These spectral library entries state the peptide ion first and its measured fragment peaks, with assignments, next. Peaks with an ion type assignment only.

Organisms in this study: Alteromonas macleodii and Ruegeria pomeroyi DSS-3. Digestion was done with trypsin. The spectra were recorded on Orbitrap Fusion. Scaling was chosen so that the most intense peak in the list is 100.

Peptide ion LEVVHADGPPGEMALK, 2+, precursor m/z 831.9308
215.139 18 (a2)
243.132 100 (b2)
260.196 17 (y2)
342.201 64 (b3)
578.329 21 (b5)
611.793 65 (y12++)
649.361 27 (b6)
899.463 62 (y9)
1085.531 32 (y11)
1201.601 39 (b12)
1222.575 25 (y12)
Certainty: 99%

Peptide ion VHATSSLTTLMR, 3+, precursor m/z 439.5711
158.092 20 (y1-NH3)
173.092 15 (internal-AT)
173.129 17 (internal-SL-CO)
175.119 91 (y1)
187.144 28 (internal-LT-CO)
197.128 74 (internal-LT-H2O)
201.123 14 (internal-SL)
209.104 26 (internal-HA)
209.139 16 (a2)
215.138 16 (internal-LT)
237.134 95 (b2)
289.132 31 (y2-NH3)
306.159 58 (y2)
308.172 40 (b3)
409.219 23 (b4)
419.242 77 (y3)
478.240 13 (b5-H2O)
520.291 100 (y4)
565.271 46 (b6-H2O)
583.282 37 (b6)
621.337 99 (y5)
678.356 13 (b7-H2O)
803.445 12 (y7-H2O)
Certainty: 99%

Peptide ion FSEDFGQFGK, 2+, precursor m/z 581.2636
186.087 13 (internal-GQ)
186.123 11 (y2-H2O)
189.087 15 (internal-SE-CO)
199.071 11 (internal-SE-H2O)
204.134 42 (y2)
205.097 6 (internal-FG)
207.112 100 (a2)
217.081 14 (internal-SE)
217.097 28 (b2-H2O)
227.066 6 (internal-ED-H2O)
235.107 51 (b2)
245.076 8 (internal-ED)
263.104 12 (internal-DF)
332.108 22 (internal-SED)
333.155 26 (internal-FGQ)
346.138 16 (b3-H2O)
351.202 81 (y3)
448.182 14 (internal-DFGQ)
461.247 6 (y4-H2O)
462.234 15 (y4-NH3)
479.176 10 (b4)
479.261 8 (y4)
519.255 9 (y5-NH3)
536.282 58 (y5)
683.350 56 (y6)
798.377 51 (y7)
909.407 15 (y8-H2O)
927.419 43 (y8)
996.439 8 (y9-H2O)
1014.451 58 (y9)
Certainty: 99%

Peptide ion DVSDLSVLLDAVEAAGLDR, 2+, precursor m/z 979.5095
175.119 54 (y1)
187.107 41 (a2)
201.124 10 (internal-LS)
215.102 51 (b2)
242.150 6 (internal-AGL)
284.124 8 (b3-H2O)
286.139 5 (internal-DAV)
290.146 6 (y2)
298.141 5 (internal-SDL-H2O)
302.132 15 (b3)
316.149 9 (internal-SDL)
399.150 6 (b4-H2O)
403.182 7 (internal-SDLS)
403.230 6 (y3)
417.161 38 (b4)
460.251 32 (y4)
502.251 20 (a5)
530.247 20 (b5)
531.295 15 (y5)
599.265 10 (b6-H2O)
602.327 30 (y6)
617.273 7 (b6)
698.326 8 (b7-H2O)
731.363 43 (y7)
829.426 6 (b8)
830.435 39 (y8)
901.471 52 (y9)
1016.502 85 (y10)
1129.581 71 (y11)
1242.669 100 (y12)
1341.746 36 (y13)
1428.760 48 (y14)
1429.766 50 (y14 isotope)
Certainty: 99%